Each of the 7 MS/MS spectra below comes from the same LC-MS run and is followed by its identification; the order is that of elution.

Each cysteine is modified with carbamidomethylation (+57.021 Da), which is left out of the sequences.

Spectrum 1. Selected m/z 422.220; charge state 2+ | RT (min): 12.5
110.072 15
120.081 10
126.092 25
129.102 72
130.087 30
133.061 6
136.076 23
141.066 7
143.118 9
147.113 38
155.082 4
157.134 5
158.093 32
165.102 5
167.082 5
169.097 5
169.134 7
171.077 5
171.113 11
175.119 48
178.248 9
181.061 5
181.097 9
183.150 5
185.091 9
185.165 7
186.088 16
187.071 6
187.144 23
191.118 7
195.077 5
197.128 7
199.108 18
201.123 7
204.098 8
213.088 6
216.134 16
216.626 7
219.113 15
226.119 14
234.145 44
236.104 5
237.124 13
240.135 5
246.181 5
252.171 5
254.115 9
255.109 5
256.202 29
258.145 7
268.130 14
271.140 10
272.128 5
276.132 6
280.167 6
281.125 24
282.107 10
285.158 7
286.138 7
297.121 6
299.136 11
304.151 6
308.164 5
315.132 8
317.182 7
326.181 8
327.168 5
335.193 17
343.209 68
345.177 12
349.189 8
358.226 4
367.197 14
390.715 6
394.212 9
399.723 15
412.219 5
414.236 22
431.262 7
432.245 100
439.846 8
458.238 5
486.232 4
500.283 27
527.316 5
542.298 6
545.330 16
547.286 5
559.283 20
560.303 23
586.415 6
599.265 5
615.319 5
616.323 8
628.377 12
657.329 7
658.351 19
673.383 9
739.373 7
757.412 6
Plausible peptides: {"NAVTDPAR": "99%"}
Fragment ions: 158.093 = a2; 175.119 = y1; 186.088 = b2; 268.130 = b3-NH3; 271.140 = y5-H2O++; 285.158 = b3; 326.181 = y3-NH3; 343.209 = y3; 458.238 = y4; 559.283 = y5; 658.351 = y6

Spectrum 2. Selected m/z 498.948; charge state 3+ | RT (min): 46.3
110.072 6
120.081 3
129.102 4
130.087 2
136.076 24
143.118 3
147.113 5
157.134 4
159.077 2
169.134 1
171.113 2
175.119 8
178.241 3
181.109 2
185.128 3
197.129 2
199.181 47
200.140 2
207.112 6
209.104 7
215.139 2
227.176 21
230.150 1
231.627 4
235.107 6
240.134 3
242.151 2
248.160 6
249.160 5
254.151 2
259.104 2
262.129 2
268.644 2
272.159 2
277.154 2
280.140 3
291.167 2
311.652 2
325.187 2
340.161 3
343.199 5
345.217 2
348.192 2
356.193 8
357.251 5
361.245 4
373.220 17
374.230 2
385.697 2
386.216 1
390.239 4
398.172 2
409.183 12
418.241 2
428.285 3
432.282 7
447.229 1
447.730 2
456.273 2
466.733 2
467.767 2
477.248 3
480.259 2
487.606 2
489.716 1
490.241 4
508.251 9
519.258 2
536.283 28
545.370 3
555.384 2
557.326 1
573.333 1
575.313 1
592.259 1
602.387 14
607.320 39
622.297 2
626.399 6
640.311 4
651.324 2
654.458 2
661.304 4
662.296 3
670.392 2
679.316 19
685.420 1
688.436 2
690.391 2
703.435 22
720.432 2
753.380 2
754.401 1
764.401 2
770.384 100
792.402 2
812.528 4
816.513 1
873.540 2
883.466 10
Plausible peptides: {"HAAEVNGLTGIALTK": "99%"}
Fragment ions: 110.072 = immonium H; 129.102 = y1-H2O; 130.087 = y1-NH3; 147.113 = y1; 181.109 = a2; 209.104 = b2; 230.150 = y2-H2O; 242.151 = internal GIA; 248.160 = y2; 254.151 = internal GLT-H2O; 262.129 = b3-H2O; 272.159 = internal GLT; 280.140 = b3; 311.652 = b6++; 340.161 = b7++; 343.199 = internal TGIA; 361.245 = y3; 409.183 = b4; 432.282 = y4; 447.229 = b9++; 466.733 = b10-H2O++; 480.259 = a5; 490.241 = b5-H2O; 508.251 = b5; 545.370 = y5; 602.387 = y6; 622.297 = b6; 651.324 = a7; 661.304 = b7-H2O; 662.296 = b7-NH3; 679.316 = b7; 685.420 = y7-H2O; 703.435 = y7; 764.401 = a8; 792.402 = b8; 816.513 = y8; 873.540 = y9
Likely co-fragmented peptide: LLYAYPTR (2+), giving 175.119 = y1; 227.176 = b2; 373.220 = y3; 390.239 = b3; 536.283 = y4; 607.320 = y5; 770.384 = y6; 883.466 = y7

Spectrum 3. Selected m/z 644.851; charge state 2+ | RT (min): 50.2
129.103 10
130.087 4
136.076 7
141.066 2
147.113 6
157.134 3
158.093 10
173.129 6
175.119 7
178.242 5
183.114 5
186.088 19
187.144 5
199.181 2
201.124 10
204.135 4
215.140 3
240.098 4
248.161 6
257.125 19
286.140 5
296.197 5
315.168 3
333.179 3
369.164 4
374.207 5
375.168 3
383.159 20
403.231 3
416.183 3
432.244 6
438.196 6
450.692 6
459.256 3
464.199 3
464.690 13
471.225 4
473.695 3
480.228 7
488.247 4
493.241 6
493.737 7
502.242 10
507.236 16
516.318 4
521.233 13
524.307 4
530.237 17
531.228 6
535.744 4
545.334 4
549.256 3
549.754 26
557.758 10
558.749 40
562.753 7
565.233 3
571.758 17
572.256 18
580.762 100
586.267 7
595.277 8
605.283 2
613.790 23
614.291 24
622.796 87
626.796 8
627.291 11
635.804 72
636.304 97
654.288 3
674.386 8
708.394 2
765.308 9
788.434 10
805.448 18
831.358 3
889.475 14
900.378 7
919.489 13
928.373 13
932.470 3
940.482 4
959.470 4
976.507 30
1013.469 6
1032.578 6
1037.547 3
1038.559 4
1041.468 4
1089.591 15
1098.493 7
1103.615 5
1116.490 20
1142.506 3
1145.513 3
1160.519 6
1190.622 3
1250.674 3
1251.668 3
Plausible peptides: {"NAAINPYLVEGK": "90%"}
Fragment ions: 129.103 = y1-H2O; 130.087 = y1-NH3; 136.076 = immonium Y; 147.113 = y1; 158.093 = a2; 186.088 = b2; 204.135 = y2; 240.098 = b3-NH3; 257.125 = b3; 315.168 = y3-H2O; 333.179 = y3; 403.231 = y7++; 432.244 = y4; 545.334 = y5; 708.394 = y6; 805.448 = y7; 919.489 = y8; 1032.578 = y9; 1103.615 = y10
Likely co-fragmented peptide: VTLSTNGTLIDR (2+), giving 175.119 = y1; 201.124 = b2; 516.318 = y4; 674.386 = y6; 889.475 = y8; 976.507 = y9; 1089.591 = y10

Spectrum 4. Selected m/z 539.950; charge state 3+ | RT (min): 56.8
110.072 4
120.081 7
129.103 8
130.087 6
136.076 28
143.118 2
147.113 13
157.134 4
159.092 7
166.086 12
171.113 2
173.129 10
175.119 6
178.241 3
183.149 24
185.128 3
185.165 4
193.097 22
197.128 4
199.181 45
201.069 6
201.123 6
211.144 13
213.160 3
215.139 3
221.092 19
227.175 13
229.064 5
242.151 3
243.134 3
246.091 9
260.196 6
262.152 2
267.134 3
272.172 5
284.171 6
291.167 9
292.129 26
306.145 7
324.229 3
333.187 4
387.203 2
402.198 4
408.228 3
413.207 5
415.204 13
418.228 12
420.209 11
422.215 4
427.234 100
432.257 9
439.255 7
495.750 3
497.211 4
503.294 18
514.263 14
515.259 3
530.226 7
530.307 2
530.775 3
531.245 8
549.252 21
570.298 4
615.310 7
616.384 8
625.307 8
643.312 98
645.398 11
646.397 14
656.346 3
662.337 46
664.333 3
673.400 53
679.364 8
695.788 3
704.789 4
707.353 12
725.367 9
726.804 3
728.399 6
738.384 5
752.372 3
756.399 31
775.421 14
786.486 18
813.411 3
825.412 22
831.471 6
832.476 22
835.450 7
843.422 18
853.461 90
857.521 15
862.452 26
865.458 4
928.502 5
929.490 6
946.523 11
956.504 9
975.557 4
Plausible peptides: {"REEVEISILEEGSK": "99%"}
Fragment ions: 129.103 = y1-H2O; 130.087 = y1-NH3; 147.113 = y1; 291.167 = y3; 387.203 = a3; 402.198 = y4-H2O; 413.207 = b7-H2O++; 420.209 = y4; 422.215 = b7++; 514.263 = b4; 531.245 = y5-H2O; 549.252 = y5; 615.310 = a5; 643.312 = b5; 662.337 = y6; 738.384 = b6-H2O; 775.421 = y7; 825.412 = b7-H2O; 843.422 = b7; 862.452 = y8; 956.504 = b8
Likely co-fragmented peptide: GYALGLAVASR (2+), giving 175.119 = y1; 221.092 = b2; 262.152 = y2; 292.129 = b3; 333.187 = y3; 432.257 = y4; 503.294 = y5; 673.400 = y7; 786.486 = y8; 857.521 = y9

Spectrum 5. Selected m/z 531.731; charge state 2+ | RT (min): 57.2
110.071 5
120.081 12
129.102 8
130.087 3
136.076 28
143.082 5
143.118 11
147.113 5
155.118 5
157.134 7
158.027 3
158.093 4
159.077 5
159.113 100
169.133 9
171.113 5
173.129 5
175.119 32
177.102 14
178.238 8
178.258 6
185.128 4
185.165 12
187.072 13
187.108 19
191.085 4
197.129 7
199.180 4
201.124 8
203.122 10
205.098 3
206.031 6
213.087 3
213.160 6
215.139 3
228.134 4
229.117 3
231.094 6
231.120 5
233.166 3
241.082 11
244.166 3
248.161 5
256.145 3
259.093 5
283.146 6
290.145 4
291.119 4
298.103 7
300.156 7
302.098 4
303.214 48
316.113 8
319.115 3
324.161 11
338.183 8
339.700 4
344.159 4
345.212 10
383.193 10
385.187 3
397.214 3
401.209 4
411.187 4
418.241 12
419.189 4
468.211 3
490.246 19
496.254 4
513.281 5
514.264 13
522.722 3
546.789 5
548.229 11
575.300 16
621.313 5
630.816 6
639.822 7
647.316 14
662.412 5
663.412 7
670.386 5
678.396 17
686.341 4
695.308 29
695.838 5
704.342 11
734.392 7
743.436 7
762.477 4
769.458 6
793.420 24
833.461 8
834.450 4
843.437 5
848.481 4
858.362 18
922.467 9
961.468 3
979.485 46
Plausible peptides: {"GFYFEEDR": "99%"}
Fragment ions: 120.081 = immonium F; 136.076 = immonium Y; 158.093 = y1-NH3; 175.119 = y1; 177.102 = a2; 205.098 = b2; 290.145 = y2; 419.189 = y3; 522.722 = p-H2O++; 548.229 = y4; 695.308 = y5; 858.362 = y6

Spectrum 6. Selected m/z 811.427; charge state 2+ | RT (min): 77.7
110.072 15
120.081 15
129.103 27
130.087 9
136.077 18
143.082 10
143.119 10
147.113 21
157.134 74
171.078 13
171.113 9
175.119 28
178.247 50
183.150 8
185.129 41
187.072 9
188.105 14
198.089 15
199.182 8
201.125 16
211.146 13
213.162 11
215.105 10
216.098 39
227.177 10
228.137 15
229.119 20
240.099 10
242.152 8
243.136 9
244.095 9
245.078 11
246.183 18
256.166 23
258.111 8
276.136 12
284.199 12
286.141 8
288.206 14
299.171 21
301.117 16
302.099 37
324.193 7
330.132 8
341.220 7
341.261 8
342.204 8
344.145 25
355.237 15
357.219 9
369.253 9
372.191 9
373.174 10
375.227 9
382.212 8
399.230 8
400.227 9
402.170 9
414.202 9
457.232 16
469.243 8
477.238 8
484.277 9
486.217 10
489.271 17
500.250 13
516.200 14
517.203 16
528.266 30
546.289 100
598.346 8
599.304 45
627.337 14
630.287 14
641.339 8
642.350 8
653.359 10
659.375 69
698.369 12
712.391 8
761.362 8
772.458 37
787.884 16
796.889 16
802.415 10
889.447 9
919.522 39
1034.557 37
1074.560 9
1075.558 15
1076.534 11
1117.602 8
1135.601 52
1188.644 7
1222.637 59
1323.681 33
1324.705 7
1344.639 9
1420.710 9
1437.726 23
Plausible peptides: {"ALNTSTDFLLGNEVK": "99%"}
Fragment ions: 120.081 = immonium F; 129.103 = y1-H2O; 130.087 = y1-NH3; 143.119 = internal LG-CO; 147.113 = y1; 157.134 = a2; 171.113 = internal LG; 185.129 = b2; 188.105 = internal NT-CO; 198.089 = internal NT-H2O; 199.182 = internal LL-CO; 201.125 = internal EV-CO; 216.098 = internal NT; 227.177 = internal LL; 228.137 = internal LN; 229.119 = internal EV; 244.095 = internal NE; 246.183 = y2; 284.199 = internal LLG; 299.171 = b3; 301.117 = internal GNE; 357.219 = y3-H2O; 375.227 = y3; 382.212 = b4-H2O; 414.202 = internal LGNE; 469.243 = b5-H2O; 477.238 = internal TDFL; 489.271 = y4; 546.289 = y5; 642.350 = y6-NH3; 659.375 = y6; 772.458 = y7; 802.415 = p-H2O++; 919.522 = y8; 1034.557 = y9; 1117.602 = y10-H2O; 1135.601 = y10; 1222.637 = y11; 1323.681 = y12; 1420.710 = y13-NH3; 1437.726 = y13

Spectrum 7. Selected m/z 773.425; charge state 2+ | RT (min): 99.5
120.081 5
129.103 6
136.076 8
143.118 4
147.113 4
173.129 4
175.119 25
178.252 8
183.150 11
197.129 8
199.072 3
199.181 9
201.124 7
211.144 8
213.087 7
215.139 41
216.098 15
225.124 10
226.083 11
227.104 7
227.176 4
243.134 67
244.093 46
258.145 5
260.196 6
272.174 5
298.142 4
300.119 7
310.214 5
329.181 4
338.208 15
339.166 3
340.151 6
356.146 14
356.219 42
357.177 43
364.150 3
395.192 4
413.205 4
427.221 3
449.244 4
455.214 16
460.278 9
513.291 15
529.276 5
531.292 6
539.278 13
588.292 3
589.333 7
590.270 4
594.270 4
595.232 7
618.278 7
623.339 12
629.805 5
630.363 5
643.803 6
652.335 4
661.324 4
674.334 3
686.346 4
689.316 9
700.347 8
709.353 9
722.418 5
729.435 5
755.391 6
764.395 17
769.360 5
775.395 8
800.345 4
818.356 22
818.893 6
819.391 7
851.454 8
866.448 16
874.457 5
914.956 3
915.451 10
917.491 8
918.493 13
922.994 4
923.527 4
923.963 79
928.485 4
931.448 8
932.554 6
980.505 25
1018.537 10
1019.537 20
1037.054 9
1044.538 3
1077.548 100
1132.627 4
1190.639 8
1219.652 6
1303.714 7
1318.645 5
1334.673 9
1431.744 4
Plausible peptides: {"EILIPEEVYAEIK": "99%"}
Fragment ions: 129.103 = y1-H2O; 136.076 = immonium Y; 147.113 = y1; 215.139 = a2; 225.124 = b2-H2O; 243.134 = b2; 260.196 = y2; 338.208 = b3-H2O; 356.146 = internal PEE; 356.219 = b3; 364.150 = internal YAE; 455.214 = internal PEEV; 460.278 = y4; 539.278 = y9++; 618.278 = internal PEEVY; 623.339 = y5; 689.316 = internal PEEVYA; 722.418 = y6; 851.454 = y7; 980.505 = y8; 1077.548 = y9; 1190.639 = y10; 1303.714 = y11
Likely co-fragmented peptide: LPDSLTGMVVGLADR (2+), giving 175.119 = y1; 211.144 = b2; 413.205 = b4; 531.292 = y5; 630.363 = y6; 917.491 = y9; 1018.537 = y10

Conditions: Organism of origin: Moorella thermoacetica ATCC 39073. Protein cleavage by trypsin. Spectra were acquired by HCD fragmentation; the instrument was Orbitrap Fusion Lumos.